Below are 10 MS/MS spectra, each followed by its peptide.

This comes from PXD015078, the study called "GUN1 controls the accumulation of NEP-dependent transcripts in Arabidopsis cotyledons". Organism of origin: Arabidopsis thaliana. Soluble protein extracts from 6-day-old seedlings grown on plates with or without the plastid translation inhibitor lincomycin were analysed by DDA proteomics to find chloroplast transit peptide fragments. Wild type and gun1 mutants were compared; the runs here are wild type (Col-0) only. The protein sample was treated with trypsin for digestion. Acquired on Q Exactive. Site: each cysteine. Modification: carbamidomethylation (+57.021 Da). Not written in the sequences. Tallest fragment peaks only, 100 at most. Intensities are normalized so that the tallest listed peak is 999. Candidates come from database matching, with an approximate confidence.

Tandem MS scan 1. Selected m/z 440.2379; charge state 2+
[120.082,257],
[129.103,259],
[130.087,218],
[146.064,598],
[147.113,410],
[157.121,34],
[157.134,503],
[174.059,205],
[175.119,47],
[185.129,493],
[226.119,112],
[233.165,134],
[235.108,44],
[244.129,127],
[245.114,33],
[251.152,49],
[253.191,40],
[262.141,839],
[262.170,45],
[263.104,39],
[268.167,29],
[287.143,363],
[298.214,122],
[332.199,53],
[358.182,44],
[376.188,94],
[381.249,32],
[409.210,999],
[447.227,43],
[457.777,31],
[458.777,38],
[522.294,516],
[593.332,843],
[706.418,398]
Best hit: [+42.0106]-MLAIFDK
Certainty: 99%
PTMs: acetylation on the N-terminus; Error: +4.6 ppm; Taxon: Arabidopsis thaliana
Peak identities: imm F at 120.08, y1-H2O at 129.10, y1-NH3 at 130.09, a1 at 146.06, y1 at 147.11, LA-CO internal at 157.13, b1 at 174.06, LA internal at 185.13, FD-CO internal at 235.11, y2-H2O at 244.13, y2-NH3 at 245.11, y2 at 262.14, FD internal at 263.10, b2 at 287.14, LAI internal at 298.21, AIF internal at 332.20, b3 at 358.18, IFD internal at 376.19, y3 at 409.21, AIFD internal at 447.23, y4 at 522.29, y5 at 593.33, y6 at 706.42

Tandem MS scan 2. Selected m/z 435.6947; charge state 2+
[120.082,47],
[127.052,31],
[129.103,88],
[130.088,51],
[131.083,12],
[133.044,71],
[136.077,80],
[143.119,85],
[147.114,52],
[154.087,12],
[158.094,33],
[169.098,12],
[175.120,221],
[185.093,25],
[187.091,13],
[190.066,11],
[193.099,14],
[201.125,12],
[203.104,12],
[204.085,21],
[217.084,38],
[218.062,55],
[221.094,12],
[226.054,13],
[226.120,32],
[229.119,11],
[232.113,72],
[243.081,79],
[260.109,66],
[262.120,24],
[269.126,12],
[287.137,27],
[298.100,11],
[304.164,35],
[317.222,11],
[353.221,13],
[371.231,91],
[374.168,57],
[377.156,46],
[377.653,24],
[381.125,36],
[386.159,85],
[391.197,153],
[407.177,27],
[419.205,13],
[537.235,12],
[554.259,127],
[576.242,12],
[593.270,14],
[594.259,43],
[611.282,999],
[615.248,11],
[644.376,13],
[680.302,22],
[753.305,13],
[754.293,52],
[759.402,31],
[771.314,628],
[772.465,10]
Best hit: VCGYSER
Certainty: 99%
PTMs: only the fixed ones; Error: +5.4 ppm
Peak identities: imm C(cam) at 133.04, imm Y at 136.08, y1-NH3 at 158.09, y1 at 175.12, CG-CO internal at 190.07, GY-CO internal at 193.10, SE internal at 217.08, CG internal at 218.06, GY internal at 221.09, a2 at 232.11, b2 at 260.11, y2-NH3 at 287.14, y2 at 304.16, y3-NH3 at 374.17, y6-H2O++ at 377.16, y6-NH3++ at 377.65, CGY internal at 381.13, y6++ at 386.16, y3 at 391.20, y4-NH3 at 537.24, y4 at 554.26, y5-H2O at 593.27, y5-NH3 at 594.26, y5 at 611.28, y6-H2O at 753.31, y6-NH3 at 754.29, y6 at 771.31

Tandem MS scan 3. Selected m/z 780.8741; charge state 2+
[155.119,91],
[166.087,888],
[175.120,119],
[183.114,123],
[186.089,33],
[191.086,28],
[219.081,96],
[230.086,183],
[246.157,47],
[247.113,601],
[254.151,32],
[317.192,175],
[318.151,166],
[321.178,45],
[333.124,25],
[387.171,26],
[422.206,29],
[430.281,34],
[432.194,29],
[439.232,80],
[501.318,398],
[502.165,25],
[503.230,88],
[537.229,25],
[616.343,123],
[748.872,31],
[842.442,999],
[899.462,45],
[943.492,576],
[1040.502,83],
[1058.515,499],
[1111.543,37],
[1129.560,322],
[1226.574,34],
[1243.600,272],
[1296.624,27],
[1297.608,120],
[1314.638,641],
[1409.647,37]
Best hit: VM[+15.9949]ANADTPEDAIAAR
Certainty: 99%
PTMs: oxidation on M2; Error: +5.6 ppm
Peak identities: y1 at 175.12, b2-CH4SO at 183.11, AN internal at 186.09, M[+15.9949]A-CO internal at 191.09, M[+15.9949]A internal at 219.08, y2 at 246.16, b2 at 247.11, b3-CH4SO at 254.15, y3 at 317.19, b3 at 318.15, M[+15.9949]AN internal at 333.12, y4 at 430.28, b4 at 432.19, b5-CH4SO at 439.23, y5 at 501.32, b5 at 503.23, y6 at 616.34, parent-CH4SO++ at 748.87, y8 at 842.44, y9 at 943.49, y10-H2O at 1040.50, y10 at 1058.52, y11-H2O at 1111.54, y11 at 1129.56, y12-NH3 at 1226.57, y12 at 1243.60, y13-H2O at 1296.62, y13-NH3 at 1297.61, y13 at 1314.64

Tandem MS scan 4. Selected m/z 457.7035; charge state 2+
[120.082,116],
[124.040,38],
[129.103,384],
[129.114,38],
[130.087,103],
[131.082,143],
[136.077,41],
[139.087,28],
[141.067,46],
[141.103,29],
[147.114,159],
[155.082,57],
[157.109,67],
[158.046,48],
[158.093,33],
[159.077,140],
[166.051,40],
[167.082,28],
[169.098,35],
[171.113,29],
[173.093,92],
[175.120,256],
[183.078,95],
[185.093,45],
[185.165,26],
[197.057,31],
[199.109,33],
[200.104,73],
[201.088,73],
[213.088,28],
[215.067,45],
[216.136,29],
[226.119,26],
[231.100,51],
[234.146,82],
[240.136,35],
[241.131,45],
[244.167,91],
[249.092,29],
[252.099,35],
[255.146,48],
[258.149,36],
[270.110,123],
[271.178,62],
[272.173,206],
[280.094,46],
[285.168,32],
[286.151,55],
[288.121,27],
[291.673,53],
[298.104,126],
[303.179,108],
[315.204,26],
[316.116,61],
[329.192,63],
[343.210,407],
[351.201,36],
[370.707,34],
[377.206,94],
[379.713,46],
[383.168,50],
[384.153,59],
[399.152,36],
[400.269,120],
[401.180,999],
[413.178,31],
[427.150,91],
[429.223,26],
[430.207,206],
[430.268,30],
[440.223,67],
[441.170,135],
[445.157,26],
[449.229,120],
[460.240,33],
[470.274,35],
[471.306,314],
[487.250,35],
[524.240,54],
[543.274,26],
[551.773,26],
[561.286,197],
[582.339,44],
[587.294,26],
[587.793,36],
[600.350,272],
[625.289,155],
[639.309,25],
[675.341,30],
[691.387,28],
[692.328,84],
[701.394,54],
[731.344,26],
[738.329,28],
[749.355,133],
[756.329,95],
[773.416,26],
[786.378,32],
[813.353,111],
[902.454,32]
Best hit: TGMTM[+15.9949]TEK
Certainty: 90%
PTMs: oxidation on M5; Error: +4.3 ppm
Peak identities: y1-H2O at 129.10, y1-NH3 at 130.09, a2 at 131.08, b2-H2O at 141.07, y1 at 147.11, b2 at 159.08, y2-H2O at 258.15, y3 at 377.21, y4-CH4SO at 460.24, y4 at 524.24, y5 at 625.29, y6-CH4SO at 692.33, y7-CH4SO at 749.36, y6 at 756.33, y7 at 813.35

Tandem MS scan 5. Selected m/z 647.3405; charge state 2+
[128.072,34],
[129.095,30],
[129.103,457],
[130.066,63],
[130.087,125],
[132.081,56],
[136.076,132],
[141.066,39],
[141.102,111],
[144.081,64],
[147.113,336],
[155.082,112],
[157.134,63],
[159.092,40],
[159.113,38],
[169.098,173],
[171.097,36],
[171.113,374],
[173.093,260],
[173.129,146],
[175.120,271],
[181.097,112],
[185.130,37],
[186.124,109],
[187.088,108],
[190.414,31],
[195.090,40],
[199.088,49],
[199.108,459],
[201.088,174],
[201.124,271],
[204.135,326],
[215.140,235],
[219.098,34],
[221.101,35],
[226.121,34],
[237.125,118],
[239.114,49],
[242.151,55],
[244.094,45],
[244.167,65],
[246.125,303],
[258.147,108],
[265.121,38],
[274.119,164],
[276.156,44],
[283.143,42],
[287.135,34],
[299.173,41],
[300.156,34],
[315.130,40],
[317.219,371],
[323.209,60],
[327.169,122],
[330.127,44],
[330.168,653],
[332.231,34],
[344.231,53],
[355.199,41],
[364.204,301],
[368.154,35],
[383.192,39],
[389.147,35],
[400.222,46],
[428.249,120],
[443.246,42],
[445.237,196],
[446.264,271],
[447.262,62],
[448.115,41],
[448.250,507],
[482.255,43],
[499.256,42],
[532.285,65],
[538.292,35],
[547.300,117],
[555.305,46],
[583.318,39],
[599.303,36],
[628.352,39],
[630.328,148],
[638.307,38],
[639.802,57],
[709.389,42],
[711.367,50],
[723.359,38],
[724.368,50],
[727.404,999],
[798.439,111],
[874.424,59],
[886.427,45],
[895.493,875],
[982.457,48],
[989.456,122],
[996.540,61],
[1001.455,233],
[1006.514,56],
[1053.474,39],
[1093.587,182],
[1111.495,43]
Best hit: AEPTPAPPKEEK
Certainty: 99%
PTMs: none; Error: +4.0 ppm
Peak identities: y1-H2O at 129.10, y1-NH3 at 130.09, y1 at 147.11, a2 at 173.09, b2 at 201.09, y2-H2O at 258.15, y2 at 276.16, PPK internal at 323.21, y6-H2O++ at 355.20, y6++ at 364.20, y8++ at 448.25, y10-H2O++ at 538.29, y10++ at 547.30, y6-H2O at 709.39, y6 at 727.40, y7 at 798.44, y8 at 895.49, y9 at 996.54, y10 at 1093.59

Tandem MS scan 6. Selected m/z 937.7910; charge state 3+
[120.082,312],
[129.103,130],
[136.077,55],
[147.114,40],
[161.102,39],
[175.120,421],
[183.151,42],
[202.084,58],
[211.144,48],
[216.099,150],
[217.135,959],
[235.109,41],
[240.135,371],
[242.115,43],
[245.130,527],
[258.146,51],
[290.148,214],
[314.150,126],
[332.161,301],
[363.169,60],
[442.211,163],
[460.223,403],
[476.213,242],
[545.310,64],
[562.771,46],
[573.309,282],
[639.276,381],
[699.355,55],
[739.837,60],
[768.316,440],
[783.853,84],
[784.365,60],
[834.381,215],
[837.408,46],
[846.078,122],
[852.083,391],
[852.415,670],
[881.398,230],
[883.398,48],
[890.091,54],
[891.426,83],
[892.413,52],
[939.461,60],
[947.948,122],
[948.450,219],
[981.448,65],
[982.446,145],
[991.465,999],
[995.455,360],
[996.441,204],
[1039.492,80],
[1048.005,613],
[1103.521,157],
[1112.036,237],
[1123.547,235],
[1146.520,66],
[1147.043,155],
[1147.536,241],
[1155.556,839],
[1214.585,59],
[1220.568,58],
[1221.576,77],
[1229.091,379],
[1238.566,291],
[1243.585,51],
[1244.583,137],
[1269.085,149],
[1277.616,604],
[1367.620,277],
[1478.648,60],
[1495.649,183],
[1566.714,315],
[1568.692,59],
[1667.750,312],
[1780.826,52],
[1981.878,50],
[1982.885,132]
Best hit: GSLPFSQISNLTAQEDKNIEYGEDR
Certainty: 99%
PTMs: none; Error: +5.4 ppm; Taxon: Arabidopsis thaliana
Peak identities: imm F at 120.08, imm Y at 136.08, y1 at 175.12, LP-CO internal at 183.15, SN internal at 202.08, LP internal at 211.14, SQ internal at 216.10, PF-CO internal at 217.14, FS internal at 235.11, b3-H2O at 240.14, PF internal at 245.13, b3 at 258.15, y2 at 290.15, PFS-H2O internal at 314.15, PFS internal at 332.16, FSQ internal at 363.17, PFSQ internal at 460.22, y4 at 476.21, PFSQI internal at 573.31, y5 at 639.28, b7-H2O at 699.36, y12-NH3++ at 739.84, y6 at 768.32, y13++ at 783.85, y14++ at 834.38, y22+++ at 852.08, y22+++ M+1 at 852.42, y7 at 881.40, y16++ at 947.95, y16++ M+1 at 948.45, y17-H2O++ at 982.45, y17++ at 991.47, y8 at 995.46, y18-NH3++ at 1039.49, y18++ at 1048.01, y19-NH3++ at 1103.52, y19++ at 1112.04, y9 at 1123.55, y20-NH3++ at 1147.04, y20-NH3++ M+1 at 1147.54, y20++ at 1155.56, y10-H2O at 1220.57, y10-H2O M+1 at 1221.58, y21++ at 1229.09, y10 at 1238.57, y22-NH3++ at 1269.09, y22++ at 1277.62, y11 at 1367.62, y12-NH3 at 1478.65, y12 at 1495.65, y13 at 1566.71, y14 at 1667.75, y15 at 1780.83

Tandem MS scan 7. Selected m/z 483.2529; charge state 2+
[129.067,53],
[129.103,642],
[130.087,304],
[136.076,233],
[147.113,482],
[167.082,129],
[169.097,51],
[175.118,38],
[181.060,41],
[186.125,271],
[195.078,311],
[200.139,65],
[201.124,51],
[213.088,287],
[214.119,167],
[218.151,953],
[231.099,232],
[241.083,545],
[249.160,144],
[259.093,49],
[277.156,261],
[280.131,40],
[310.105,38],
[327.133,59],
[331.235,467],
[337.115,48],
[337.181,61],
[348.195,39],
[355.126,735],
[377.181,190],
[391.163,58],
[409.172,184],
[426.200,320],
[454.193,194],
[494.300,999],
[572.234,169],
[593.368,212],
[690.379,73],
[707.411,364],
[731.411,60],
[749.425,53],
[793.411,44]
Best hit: EENVYLAK
Certainty: 99%
PTMs: none; Error: +4.8 ppm
Peak identities: y1-H2O at 129.10, y1-NH3 at 130.09, imm Y at 136.08, y1 at 147.11, NV-CO internal at 186.13, y2-H2O at 200.14, y2-NH3 at 201.12, NV internal at 214.12, y2 at 218.15, a2 at 231.10, b2-H2O at 241.08, YL-CO internal at 249.16, b2 at 259.09, YL internal at 277.16, y3 at 331.24, YLA internal at 348.20, b3-H2O at 355.13, NVY internal at 377.18, b4-H2O at 454.19, y4 at 494.30, y5 at 593.37, y6-NH3 at 690.38, y6 at 707.41

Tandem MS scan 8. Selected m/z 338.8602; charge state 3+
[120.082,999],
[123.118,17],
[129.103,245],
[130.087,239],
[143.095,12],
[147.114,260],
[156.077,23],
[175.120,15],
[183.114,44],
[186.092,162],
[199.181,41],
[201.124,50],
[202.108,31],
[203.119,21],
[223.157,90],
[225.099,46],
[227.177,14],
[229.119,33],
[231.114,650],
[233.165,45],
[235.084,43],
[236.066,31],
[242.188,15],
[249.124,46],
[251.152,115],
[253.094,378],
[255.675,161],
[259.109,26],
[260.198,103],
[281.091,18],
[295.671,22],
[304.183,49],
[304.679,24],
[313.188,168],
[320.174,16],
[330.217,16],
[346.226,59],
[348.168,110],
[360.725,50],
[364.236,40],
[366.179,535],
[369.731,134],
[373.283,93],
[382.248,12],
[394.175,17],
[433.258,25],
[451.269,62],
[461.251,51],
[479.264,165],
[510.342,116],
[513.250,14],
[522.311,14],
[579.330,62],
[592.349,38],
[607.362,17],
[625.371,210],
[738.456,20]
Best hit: EFLDHIIK
Certainty: 99%
PTMs: none; Error: +4.1 ppm
Peak identities: imm F at 120.08, y1-H2O at 129.10, y1-NH3 at 130.09, y1 at 147.11, II-CO internal at 199.18, LD-CO internal at 201.12, HI-CO internal at 223.16, DH-CO internal at 225.10, II internal at 227.18, LD internal at 229.12, y2-H2O at 242.19, a2 at 249.12, HI internal at 251.15, DH internal at 253.09, y4++ at 255.68, b2-H2O at 259.11, y2 at 260.20, y5-H2O++ at 304.18, y5-NH3++ at 304.68, y5++ at 313.19, y6-H2O++ at 360.73, HII internal at 364.24, LDH internal at 366.18, y6++ at 369.73, y3 at 373.28, LDHI internal at 479.26, y4 at 510.34, FLDH internal at 513.25, y5-H2O at 607.36, y5 at 625.37, y6 at 738.46

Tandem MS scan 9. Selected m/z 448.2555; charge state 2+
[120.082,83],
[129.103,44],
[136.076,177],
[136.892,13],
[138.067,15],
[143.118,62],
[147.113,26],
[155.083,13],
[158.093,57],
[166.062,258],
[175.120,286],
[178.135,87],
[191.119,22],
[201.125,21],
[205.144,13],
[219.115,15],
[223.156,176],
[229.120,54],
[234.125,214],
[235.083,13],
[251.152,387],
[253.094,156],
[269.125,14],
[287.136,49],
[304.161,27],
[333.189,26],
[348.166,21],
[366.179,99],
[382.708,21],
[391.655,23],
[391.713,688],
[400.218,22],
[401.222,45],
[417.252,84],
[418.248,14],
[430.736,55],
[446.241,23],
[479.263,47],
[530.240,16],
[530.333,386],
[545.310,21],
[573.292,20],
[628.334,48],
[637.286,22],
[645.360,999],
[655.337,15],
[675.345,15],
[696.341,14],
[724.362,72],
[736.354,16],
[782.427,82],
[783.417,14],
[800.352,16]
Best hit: LHDLIER
Certainty: 99%
PTMs: none; Error: +4.6 ppm
Peak identities: y1-NH3 at 158.09, y1 at 175.12, DL-CO internal at 201.13, a2 at 223.16, DL internal at 229.12, b2 at 251.15, HD internal at 253.09, y2-NH3 at 287.14, y2 at 304.16, b3-H2O at 348.17, b3 at 366.18, y6-H2O++ at 382.71, y6++ at 391.71, y3-NH3 at 400.22, y3 at 417.25, b4 at 479.26, y4 at 530.33, y5-NH3 at 628.33, y5 at 645.36, y6 at 782.43

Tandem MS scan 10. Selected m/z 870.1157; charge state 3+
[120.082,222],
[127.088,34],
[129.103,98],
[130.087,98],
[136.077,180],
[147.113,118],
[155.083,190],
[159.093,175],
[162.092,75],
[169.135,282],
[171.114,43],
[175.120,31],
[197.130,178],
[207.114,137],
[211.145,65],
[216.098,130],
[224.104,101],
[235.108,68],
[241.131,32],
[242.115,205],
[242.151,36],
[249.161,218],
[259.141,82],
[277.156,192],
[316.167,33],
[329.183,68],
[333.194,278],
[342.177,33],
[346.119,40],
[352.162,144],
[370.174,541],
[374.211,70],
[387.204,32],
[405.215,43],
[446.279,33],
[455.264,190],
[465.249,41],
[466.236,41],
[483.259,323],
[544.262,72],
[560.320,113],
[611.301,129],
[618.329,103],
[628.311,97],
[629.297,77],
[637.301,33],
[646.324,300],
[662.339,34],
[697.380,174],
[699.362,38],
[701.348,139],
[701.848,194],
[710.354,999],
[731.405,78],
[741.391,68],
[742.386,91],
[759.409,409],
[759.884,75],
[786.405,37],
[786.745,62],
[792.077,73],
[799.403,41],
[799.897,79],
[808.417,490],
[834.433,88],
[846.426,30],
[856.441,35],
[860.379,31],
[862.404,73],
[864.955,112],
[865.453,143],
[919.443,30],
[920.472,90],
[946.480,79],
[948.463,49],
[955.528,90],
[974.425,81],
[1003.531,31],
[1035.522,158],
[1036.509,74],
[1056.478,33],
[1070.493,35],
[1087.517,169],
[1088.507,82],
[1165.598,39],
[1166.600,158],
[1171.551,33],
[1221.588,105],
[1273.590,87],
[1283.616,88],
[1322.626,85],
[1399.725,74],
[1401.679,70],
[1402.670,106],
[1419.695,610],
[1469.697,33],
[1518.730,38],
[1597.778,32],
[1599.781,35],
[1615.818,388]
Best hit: FSPGSQIYIPVPTWSNHHNIWK
Certainty: 99%
PTMs: none; Error: +8.8 ppm
Peak identities: imm F at 120.08, PG-CO internal at 127.09, y1-H2O at 129.10, y1-NH3 at 130.09, imm Y at 136.08, y1 at 147.11, PG internal at 155.08, imm W at 159.09, PV-CO internal at 169.14, PV internal at 197.13, a2 at 207.11, IP internal at 211.15, SQ internal at 216.10, SPG-H2O internal at 224.10, b2 at 235.11, SPG internal at 242.12, QI internal at 242.15, IY-CO internal at 249.16, IY internal at 277.16, y2-NH3 at 316.17, SQI internal at 329.18, y2 at 333.19, PGSQ internal at 370.17, YIP internal at 374.21, QIY internal at 405.22, y3 at 446.28, y7-NH3++ at 466.24, PGSQI internal at 483.26, y4 at 560.32, y9++ at 611.30, PGSQIY internal at 646.32, y5 at 697.38, y11-H2O++ at 701.35, y11-NH3++ at 701.85, y11++ at 710.35, y12++ at 759.88, y20+++ at 792.08, y13-H2O++ at 799.40, y13-NH3++ at 799.90, y13++ at 808.42, y6 at 834.43, y14-NH3++ at 856.44, b8-H2O at 862.40, y14++ at 864.96, y14++ M+1 at 865.45, y15++ at 946.48, y7 at 948.46, y8 at 1035.52, y9 at 1221.59, y10 at 1322.63, y11-H2O at 1401.68, y11-NH3 at 1402.67, y11 at 1419.70, y12 at 1518.73, y13-H2O at 1597.78, y13 at 1615.82